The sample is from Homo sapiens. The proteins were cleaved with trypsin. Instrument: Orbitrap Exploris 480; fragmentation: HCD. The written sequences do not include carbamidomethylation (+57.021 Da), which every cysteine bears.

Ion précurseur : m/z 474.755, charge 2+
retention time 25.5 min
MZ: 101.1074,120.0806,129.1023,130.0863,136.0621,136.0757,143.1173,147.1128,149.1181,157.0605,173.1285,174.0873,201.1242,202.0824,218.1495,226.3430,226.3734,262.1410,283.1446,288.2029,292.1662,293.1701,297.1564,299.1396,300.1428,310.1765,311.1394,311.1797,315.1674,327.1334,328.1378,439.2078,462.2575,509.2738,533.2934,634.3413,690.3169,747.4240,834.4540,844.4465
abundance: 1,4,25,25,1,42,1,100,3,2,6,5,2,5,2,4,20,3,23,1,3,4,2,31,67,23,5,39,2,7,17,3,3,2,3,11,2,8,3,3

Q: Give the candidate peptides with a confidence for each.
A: NSLTASLDK (0.99)

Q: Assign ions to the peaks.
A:
ion	m/z
y1	147.11
y1-H2O	129.10
y1-NH3	130.09
y6	634.34
y7	747.42
a2	174.09
b2	202.08
y5	533.29
y4	462.26
y2	262.14
y8	834.45
b3-H2O	297.16
b3	315.17
imm(K)	101.11

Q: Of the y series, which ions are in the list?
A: y1, y2, y4, y5, y6, y7 and y8.

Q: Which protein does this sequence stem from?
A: Isoform 5 of Synaptotagmin-like protein 2 (SYTL2, Q9HCH5-7), residues 240 to 248.